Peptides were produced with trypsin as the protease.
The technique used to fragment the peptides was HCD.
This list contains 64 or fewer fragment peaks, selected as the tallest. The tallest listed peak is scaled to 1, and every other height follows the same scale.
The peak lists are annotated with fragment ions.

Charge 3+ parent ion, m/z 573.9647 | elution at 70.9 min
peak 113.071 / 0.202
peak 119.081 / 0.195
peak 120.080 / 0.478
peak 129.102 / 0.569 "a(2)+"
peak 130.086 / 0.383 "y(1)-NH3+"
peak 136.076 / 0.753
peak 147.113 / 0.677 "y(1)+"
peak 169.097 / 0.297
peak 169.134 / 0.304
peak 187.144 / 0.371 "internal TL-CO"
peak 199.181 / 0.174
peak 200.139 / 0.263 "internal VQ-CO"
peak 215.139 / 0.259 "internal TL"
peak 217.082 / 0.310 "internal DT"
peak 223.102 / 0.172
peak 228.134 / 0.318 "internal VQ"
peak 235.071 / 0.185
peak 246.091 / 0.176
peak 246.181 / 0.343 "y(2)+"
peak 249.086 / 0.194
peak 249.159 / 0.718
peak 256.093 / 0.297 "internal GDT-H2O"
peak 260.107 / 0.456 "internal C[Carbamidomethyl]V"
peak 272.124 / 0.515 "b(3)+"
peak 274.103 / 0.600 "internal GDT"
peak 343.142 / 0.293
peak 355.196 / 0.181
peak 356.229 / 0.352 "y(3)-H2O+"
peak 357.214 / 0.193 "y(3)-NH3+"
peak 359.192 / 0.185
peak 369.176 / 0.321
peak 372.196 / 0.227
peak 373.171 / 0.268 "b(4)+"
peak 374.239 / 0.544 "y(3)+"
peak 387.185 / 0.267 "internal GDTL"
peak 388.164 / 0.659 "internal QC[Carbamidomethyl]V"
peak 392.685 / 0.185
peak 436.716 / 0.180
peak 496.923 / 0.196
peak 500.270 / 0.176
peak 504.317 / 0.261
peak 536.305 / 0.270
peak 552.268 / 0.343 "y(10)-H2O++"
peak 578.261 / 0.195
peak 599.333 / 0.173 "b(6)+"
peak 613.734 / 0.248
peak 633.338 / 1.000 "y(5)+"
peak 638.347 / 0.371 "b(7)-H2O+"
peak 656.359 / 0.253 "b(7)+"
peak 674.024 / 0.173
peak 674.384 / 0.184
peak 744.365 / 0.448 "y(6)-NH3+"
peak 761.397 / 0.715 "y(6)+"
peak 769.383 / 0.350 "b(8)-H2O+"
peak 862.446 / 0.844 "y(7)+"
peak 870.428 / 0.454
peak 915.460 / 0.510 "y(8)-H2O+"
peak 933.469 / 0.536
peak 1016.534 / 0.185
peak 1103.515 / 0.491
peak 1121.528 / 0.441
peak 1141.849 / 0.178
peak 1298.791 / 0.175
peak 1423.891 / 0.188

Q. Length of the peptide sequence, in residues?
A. It has 16 residues.

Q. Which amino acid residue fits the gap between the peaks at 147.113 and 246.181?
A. Gap of 99.068 observed, consistent with residue mass 99.068 for valine (V).

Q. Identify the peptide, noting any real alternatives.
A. VGDTLLGMATQC[Carbamidomethyl]VQVK (confidence 99%)

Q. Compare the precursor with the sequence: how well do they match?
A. +1.6 ppm, based on a calculated m/z of 573.9638.

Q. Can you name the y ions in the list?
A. y1, y2, y3, y5, y6 and y7.

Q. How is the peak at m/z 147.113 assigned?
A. m/z 147.113 is assigned as y(1)+, that is, the last residue (K), charge 1+.

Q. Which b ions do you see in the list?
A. b3, b4, b6 and b7.